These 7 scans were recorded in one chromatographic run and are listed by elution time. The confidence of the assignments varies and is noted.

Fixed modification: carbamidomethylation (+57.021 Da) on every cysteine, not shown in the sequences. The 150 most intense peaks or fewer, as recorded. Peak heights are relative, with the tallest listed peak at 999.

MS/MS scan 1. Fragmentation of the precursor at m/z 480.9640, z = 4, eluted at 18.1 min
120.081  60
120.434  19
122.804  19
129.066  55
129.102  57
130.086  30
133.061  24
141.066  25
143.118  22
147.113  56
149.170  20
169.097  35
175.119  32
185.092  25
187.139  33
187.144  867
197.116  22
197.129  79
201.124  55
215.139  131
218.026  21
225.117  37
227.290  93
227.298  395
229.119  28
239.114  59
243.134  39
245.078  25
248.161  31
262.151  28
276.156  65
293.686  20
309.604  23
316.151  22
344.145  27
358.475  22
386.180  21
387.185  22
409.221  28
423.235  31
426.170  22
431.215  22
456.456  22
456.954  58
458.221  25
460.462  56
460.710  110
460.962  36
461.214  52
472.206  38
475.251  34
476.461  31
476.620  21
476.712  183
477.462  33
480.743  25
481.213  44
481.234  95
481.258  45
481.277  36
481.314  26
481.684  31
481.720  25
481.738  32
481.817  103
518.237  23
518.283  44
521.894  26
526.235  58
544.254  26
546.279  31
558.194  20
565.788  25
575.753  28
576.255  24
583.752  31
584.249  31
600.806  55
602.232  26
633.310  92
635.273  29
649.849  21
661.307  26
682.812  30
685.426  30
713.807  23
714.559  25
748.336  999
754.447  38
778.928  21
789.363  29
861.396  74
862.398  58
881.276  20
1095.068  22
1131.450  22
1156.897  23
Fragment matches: 175.119 -> y(1)+, 262.151 -> y(2)+, 409.221 -> y(3)+, 546.279 -> y(4)+, 661.307 -> y(5)+, 789.363 -> y(6)+, 518.237 -> y(8)++, 575.753 -> y(9)++, 713.807 -> y(11)++, 521.894 -> y(12)+++, 386.180 -> b(6)++, 239.114 -> b(2)-H2O+, 476.461 -> precursor-H2O++++, 476.712 -> precursor-NH3++++, 120.081 -> imm F, 576.255 -> y(9)++ isotope
Sequences that fit:
1. QQTHM(diox)LDVM(ox)QDHFSR - 40%
Measured neutral mass: 1919.827 Da

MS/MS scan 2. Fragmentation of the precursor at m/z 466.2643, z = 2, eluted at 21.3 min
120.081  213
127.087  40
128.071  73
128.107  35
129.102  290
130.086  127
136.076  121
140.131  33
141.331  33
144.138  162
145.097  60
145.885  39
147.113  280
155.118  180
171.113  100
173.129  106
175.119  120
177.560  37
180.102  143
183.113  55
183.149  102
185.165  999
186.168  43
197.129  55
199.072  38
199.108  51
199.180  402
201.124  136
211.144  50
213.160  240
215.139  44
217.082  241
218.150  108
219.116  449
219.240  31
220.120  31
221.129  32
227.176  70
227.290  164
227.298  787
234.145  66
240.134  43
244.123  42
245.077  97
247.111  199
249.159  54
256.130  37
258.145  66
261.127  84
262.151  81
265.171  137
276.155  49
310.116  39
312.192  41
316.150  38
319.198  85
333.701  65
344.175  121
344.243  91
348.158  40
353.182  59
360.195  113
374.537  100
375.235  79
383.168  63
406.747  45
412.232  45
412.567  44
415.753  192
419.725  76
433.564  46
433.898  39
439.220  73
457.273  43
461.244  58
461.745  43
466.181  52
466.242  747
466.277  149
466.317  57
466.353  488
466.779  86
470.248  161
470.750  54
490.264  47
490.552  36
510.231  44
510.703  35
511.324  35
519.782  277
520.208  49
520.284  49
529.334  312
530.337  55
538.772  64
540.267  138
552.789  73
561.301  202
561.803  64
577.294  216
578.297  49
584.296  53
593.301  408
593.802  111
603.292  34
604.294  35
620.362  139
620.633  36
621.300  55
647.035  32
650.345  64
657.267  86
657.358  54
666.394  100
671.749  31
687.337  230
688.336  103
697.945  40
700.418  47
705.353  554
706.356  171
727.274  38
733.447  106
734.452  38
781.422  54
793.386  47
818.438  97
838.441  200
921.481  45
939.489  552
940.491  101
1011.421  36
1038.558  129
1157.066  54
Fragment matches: 175.119 -> y(1)+, 262.151 -> y(2)+, 375.235 -> y(3)+, 490.264 -> y(4)+, 577.294 -> y(5)+, 705.353 -> y(6)+, 353.182 -> y(6)++, 818.438 -> y(7)+, 227.176 -> b(2)+, 687.337 -> y(6)-H2O+, 344.175 -> y(6)-H2O++, 540.267 -> b(5)-NH3+, 199.180 -> a(2)+, 578.297 -> y(5)+ isotope, 688.336 -> y(6)-H2O+ isotope, 706.356 -> y(6)+ isotope
Sequences that fit:
1. LLQSDLSR - 99%
Formula: C39H70N12O14
Mass error: +0.6 ppm
Backbone bonds with an ion: 7 of 7
Protein match: Transforming growth factor beta-1-induced transcript 1 protein (TGFB1I1, O43294)
Location: 210-217
Species: Homo sapiens
Measured neutral mass: 930.514 Da

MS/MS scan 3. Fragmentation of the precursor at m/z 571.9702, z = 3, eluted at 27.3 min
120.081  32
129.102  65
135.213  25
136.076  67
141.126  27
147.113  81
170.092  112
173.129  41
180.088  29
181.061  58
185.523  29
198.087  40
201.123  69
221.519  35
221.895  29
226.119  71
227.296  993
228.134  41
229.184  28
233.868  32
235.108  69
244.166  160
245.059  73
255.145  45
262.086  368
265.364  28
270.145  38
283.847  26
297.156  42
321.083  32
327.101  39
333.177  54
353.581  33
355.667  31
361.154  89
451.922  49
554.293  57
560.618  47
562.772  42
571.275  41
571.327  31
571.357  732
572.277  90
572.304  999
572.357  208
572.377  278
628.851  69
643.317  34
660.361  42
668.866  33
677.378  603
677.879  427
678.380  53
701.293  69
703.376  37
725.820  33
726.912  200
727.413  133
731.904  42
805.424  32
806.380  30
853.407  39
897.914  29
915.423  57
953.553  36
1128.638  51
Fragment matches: 147.113 -> y(1)+, 333.177 -> y(3)+, 1128.638 -> y(10)+, 628.851 -> y(11)++, 677.378 -> y(12)++, 451.922 -> y(12)+++, 726.912 -> y(13)++, 262.086 -> b(2)+, 361.154 -> b(3)+, 129.102 -> y(1)-H2O+, 668.866 -> y(12)-NH3++, 198.087 -> b(2)-CH4SO+, 245.059 -> b(2)-NH3+, 297.156 -> b(3)-CH4SO+, 677.879 -> y(12)++ isotope, 678.380 -> y(12)++ 2nd isotope, 727.413 -> y(13)++ isotope
Sequences that fit:
1. NM(ox)VPQQALVIRN(deam)GEK - 85%
Formula: C72H124N22O24S
Mass error: +0.5 ppm
Backbone bonds with an ion: 6 of 14
Protein match: Sodium/potassium-transporting ATPase subunit alpha-1 (ATP1A1, P05023)
Location: 163-177
Species: Homo sapiens
Measured neutral mass: 1712.889 Da

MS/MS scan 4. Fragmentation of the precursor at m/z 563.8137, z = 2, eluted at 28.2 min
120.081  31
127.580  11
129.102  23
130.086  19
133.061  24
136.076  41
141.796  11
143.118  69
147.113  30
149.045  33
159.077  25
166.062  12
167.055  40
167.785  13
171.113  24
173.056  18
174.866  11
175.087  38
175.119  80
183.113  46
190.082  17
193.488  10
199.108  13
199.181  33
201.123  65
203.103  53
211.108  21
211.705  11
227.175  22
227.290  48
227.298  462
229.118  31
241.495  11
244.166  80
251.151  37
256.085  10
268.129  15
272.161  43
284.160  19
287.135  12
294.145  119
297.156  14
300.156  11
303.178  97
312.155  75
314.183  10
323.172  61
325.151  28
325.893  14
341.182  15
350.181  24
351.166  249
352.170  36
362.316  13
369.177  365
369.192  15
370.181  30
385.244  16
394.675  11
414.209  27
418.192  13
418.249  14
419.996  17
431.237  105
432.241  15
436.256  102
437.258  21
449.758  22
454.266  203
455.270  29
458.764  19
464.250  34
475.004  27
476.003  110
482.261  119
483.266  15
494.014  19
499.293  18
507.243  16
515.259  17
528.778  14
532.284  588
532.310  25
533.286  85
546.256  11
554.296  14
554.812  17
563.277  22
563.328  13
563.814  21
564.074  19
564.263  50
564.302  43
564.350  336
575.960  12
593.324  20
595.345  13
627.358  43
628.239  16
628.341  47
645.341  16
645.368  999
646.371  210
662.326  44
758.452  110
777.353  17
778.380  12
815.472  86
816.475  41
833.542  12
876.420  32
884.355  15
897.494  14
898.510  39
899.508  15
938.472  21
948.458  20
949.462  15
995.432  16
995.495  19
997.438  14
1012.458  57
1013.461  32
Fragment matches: 175.119 -> y(1)+, 303.178 -> y(3)+, 431.237 -> y(4)+, 532.284 -> y(5)+, 645.368 -> y(6)+, 758.452 -> y(7)+, 815.472 -> y(8)+, 898.510 -> y(9)+, 449.758 -> y(9)++, 499.293 -> y(10)++, 229.118 -> b(2)+, 312.155 -> b(3)+, 369.177 -> b(4)+, 482.261 -> b(5)+, 595.345 -> b(6)+, 414.209 -> y(4)-NH3+, 515.259 -> y(5)-NH3+, 627.358 -> y(6)-H2O+, 628.341 -> y(6)-NH3+, 314.183 -> y(6)-H2O++, 211.108 -> b(2)-H2O+, 294.145 -> b(3)-H2O+, 351.166 -> b(4)-H2O+, 464.250 -> b(5)-H2O+, 201.123 -> a(2)+, 284.160 -> a(3)+, 341.182 -> a(4)+, 454.266 -> a(5)+, 554.812 -> precursor-H2O++, 563.814 -> precursor++, 143.118 -> int(GI-CO), 171.113 -> int(GI), 183.113 -> int(VT(-h2o)), 199.181 -> int(II-CO), 227.175 -> int(II), 287.135 -> int(TQG), 385.244 -> int(GIIT), 352.170 -> b(4)-H2O+ isotope, 370.181 -> b(4)+ isotope, 432.241 -> y(4)+ isotope, 455.270 -> a(5)+ isotope, 483.266 -> b(5)+ isotope, 533.286 -> y(5)+ isotope, 646.371 -> y(6)+ isotope, 816.475 -> y(8)+ isotope, 899.508 -> y(9)+ isotope
Sequences that fit:
1. EVT(-h2o)GIITQGAR - 90%
Formula: C48H83N15O16
Mass error: -1.2 ppm
Backbone bonds with an ion: 9 of 10
Protein match: Lactadherin (MFGE8, Q08431)
Location: 298-308
Species: Homo sapiens
Measured neutral mass: 1125.613 Da

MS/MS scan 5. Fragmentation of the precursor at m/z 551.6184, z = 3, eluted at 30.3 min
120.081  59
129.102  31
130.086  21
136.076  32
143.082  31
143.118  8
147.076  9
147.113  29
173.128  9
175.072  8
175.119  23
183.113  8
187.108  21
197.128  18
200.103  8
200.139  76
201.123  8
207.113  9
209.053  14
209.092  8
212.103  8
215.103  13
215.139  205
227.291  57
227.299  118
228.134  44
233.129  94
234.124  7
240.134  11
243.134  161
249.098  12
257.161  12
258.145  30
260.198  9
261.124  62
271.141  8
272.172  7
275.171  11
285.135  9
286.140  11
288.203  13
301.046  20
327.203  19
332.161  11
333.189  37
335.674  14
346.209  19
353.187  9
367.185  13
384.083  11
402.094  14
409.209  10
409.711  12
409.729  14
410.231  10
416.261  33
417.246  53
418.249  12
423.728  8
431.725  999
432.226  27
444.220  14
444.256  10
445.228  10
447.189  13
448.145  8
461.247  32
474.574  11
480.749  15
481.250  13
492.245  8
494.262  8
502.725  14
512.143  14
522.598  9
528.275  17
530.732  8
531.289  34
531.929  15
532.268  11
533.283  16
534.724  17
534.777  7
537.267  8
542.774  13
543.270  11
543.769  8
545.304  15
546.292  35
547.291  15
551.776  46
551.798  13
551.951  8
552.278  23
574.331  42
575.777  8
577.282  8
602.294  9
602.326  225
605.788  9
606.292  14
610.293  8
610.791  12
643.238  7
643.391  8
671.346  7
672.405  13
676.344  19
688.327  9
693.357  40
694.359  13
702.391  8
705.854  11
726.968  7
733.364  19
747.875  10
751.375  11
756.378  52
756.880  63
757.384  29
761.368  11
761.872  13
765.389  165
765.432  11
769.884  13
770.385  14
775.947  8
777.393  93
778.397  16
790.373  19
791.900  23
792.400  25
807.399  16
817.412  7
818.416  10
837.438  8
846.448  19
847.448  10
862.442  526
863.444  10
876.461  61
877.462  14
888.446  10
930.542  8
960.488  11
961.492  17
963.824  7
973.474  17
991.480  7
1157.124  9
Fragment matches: 147.113 -> y(1)+, 275.171 -> y(2)+, 346.209 -> y(3)+, 417.246 -> y(4)+, 546.292 -> y(5)+, 693.357 -> y(6)+, 807.399 -> y(7)+, 143.082 -> b(2)+, 733.364 -> b(7)+, 367.185 -> b(7)++, 846.448 -> b(8)+, 423.728 -> b(8)++, 960.488 -> b(9)+, 480.749 -> b(9)++, 129.102 -> y(1)-H2O+, 130.086 -> y(1)-NH3+, 257.161 -> y(2)-H2O+, 258.145 -> y(2)-NH3+, 528.275 -> y(5)-H2O+, 790.373 -> y(7)-NH3+, 610.293 -> b(11)-NH3++, 120.081 -> imm F, 136.076 -> imm Y, 418.249 -> y(4)+ isotope, 481.250 -> b(9)++ isotope, 547.291 -> y(5)+ isotope, 694.359 -> y(6)+ isotope, 847.448 -> b(8)+ isotope
Sequences that fit:
1. AATS(-h2o)RYTLNFEAAQK - 15%
2. AAT(-h2o)SRYTLNFEAAQK - 10%
3. AATSRYT(-h2o)LNFEAAQK - 10%
Localization is not certain.
Measured neutral mass: 1651.833 Da

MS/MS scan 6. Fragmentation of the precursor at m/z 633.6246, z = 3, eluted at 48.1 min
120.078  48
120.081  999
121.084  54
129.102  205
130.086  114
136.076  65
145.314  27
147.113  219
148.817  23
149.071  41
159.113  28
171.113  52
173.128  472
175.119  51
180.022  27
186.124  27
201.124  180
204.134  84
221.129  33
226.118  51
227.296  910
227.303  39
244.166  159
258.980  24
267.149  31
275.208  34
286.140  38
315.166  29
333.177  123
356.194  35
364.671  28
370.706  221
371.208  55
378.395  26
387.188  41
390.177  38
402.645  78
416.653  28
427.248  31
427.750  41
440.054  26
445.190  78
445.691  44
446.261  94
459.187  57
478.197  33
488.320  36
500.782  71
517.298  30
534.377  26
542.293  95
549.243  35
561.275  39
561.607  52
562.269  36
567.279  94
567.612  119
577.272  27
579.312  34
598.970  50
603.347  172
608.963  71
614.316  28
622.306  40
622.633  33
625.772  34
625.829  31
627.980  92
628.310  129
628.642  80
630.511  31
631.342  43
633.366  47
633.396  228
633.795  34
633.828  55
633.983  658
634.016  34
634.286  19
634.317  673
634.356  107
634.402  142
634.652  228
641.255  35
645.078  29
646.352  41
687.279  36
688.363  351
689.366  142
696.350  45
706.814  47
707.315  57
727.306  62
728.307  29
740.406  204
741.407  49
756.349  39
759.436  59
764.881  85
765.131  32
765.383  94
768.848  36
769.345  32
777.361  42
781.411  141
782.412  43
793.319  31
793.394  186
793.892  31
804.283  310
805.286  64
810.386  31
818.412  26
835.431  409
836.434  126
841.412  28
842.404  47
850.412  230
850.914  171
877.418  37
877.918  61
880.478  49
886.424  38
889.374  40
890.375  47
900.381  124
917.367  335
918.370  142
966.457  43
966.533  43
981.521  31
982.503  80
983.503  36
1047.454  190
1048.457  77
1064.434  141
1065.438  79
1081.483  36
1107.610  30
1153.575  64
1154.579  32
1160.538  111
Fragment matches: 147.113 -> y(1)+, 204.134 -> y(2)+, 333.177 -> y(3)+, 446.261 -> y(4)+, 517.298 -> y(5)+, 631.342 -> y(6)+, 688.363 -> y(7)+, 835.431 -> y(8)+, 982.503 -> y(9)+, 641.255 -> b(6)+, 804.283 -> b(7)+, 402.645 -> b(7)++, 917.367 -> b(8)+, 459.187 -> b(8)++, 1064.434 -> b(9)+, 727.306 -> b(13)++, 129.102 -> y(1)-H2O+, 130.086 -> y(1)-NH3+, 186.124 -> y(2)-H2O+, 315.166 -> y(3)-H2O+, 614.316 -> y(6)-NH3+, 818.412 -> y(8)-NH3+, 889.374 -> a(8)+, 356.194 -> int(GNAI), 390.177 -> int(FGNA), 120.081 -> imm F, 121.084 -> imm F isotope, 689.366 -> y(7)+ isotope, 805.286 -> b(7)+ isotope, 836.434 -> y(8)+ isotope, 918.370 -> b(8)+ isotope, 983.503 -> y(9)+ isotope, 1065.438 -> b(9)+ isotope
Sequences that fit:
1. TEHGSEM(diox)LFFGNAIEGK - 90%
Formula: C82H123N21O29S
Mass error: +0.2 ppm
Backbone bonds with an ion: 11 of 16
Protein match: Apolipoprotein B-100 (APOB, P04114)
Location: 2837-2853
Species: Homo sapiens
Measured neutral mass: 1897.852 Da

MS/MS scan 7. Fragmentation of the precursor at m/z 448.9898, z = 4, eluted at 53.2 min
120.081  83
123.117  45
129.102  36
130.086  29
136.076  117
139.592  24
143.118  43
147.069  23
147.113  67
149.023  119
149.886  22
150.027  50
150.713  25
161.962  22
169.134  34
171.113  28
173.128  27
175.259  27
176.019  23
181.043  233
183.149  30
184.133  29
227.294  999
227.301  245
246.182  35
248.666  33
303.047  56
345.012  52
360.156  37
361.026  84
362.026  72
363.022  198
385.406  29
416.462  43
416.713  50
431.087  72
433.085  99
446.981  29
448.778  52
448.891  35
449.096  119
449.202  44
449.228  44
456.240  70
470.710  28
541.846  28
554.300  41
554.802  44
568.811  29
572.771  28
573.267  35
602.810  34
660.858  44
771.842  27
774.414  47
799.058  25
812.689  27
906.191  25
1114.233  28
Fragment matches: 147.113 -> y(1)+, 246.182 -> y(2)+, 248.666 -> y(4)++, 774.414 -> y(6)+, 456.240 -> y(7)++, 554.300 -> y(9)++, 660.858 -> y(11)++, 129.102 -> y(1)-H2O+, 130.086 -> y(1)-NH3+, 602.810 -> y(10)-NH3++, 183.149 -> a(2)+, 120.081 -> imm F, 136.076 -> imm Y, 554.802 -> y(9)++ isotope
Sequences that fit:
1. LPDFVNPVHYDLHVK - 98%
Formula: C85H125N21O22
Mass error: -0.4 ppm
Backbone bonds with an ion: 7 of 14
Protein match: Glutamyl aminopeptidase (ENPEP, Q07075)
Location: 93-107
Species: Homo sapiens
Measured neutral mass: 1791.930 Da

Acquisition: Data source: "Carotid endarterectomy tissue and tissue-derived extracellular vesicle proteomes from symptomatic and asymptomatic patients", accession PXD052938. The sample analysed here came from Homo sapiens. Carotid endarterectomy specimens from symptomatic and asymptomatic patients were dissected into the maximally diseased plaque zone and adjacent marginal zones. Extracellular vesicles were isolated from each region and profiled by label-free proteomics alongside a subset of intact tissues. The aim is to see how the plaque vesicle proteome differs by symptom status and tissue region. Protease: trypsin. The measurements used Orbitrap Exploris 480 as the mass spectrometer and HCD for fragmentation.